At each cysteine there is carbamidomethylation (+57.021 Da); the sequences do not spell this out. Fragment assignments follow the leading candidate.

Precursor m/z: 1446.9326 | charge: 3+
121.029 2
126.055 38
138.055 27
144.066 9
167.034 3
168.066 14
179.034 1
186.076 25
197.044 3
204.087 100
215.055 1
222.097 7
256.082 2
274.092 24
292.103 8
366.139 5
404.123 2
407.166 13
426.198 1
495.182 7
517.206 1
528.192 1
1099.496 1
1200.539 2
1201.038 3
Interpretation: no confident match
Precursor neutral mass: 4337.776 Da

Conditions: Source species: Mus musculus. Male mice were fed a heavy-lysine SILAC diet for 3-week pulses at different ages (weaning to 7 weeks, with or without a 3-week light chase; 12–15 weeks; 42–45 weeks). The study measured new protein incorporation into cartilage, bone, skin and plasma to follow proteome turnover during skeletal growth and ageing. The proteins underwent trypsin digestion. Fragmentation was done with HCD.